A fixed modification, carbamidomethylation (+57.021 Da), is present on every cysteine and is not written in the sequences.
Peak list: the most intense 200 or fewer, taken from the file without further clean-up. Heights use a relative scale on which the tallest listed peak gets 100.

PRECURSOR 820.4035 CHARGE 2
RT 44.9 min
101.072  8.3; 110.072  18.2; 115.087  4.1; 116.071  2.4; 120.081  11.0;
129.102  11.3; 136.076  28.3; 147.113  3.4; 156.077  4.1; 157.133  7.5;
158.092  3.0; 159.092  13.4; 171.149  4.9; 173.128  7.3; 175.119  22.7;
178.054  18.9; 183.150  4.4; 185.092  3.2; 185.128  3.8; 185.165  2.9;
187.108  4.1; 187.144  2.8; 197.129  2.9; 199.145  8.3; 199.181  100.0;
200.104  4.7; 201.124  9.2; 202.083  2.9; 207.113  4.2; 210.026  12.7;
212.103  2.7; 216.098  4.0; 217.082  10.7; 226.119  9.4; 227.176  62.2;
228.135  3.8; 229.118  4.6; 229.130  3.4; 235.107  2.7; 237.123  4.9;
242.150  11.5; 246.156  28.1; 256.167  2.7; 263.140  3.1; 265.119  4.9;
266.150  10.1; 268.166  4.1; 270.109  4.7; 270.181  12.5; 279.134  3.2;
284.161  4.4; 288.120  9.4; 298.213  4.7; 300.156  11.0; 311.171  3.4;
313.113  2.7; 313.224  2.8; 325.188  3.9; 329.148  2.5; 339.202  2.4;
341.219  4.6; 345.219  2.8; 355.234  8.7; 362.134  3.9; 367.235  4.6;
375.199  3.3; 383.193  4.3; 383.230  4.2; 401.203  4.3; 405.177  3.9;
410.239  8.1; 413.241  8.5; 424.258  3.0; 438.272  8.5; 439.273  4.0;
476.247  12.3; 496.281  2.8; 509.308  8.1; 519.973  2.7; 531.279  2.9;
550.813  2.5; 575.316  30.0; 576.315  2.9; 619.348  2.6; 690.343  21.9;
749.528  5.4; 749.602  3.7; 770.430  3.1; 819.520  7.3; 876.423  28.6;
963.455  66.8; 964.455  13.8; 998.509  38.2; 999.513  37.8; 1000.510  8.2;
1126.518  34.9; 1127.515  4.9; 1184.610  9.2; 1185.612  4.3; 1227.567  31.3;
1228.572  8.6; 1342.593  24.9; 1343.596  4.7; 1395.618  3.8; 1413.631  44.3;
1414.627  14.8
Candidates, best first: {"ILADTYSWDVTEAR": "99%"}
PTMs: none; Formula: C73H110N18O25; Mass error: +2.1 ppm; Order not fixed by the main ion series: none
Peak labels: 199.181: a2 | 963.455: y8 | 227.176: b2 | 1413.631: y12 | 1126.518: y9 | 1227.567: y10 | 575.316: y5 | 876.423: y7 | 136.076: imm(Y) | 246.156: y2 | 1342.593: y11 | 175.119: y1 | 690.343: y6 | 1414.627: y12 13C | 964.455: y8 13C | 159.092: imm(W) | 476.247: y4 | 300.156: int(LAD) | 217.082: int(DT) | 288.120: int(ADT) | 201.124: int(VT) | 1228.572: y10 13C | 413.241: b4 | 157.133: int(LA-CO) | 173.128: int(VT-CO) | 237.123: int(TY-CO) | 1127.515: y9 13C | 265.119: int(TY) | 270.109: int(ADT-H2O) | 1343.596: y11 13C | 298.213: b3 | 401.203: int(LADT) | 1395.618: y12-H2O | 185.128: int(LA) | 229.130: y2-NH3 | 375.199: y3 | 158.092: y1-NH3 | 576.315: y5 13C | 496.281: b5-H2O

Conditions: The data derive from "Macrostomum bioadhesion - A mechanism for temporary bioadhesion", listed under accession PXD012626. Sampled organism(s): Macrostomum lignano. The peptides result from digestion with trypsin. Instrument used: Q Exactive. Fragmentation used: HCD.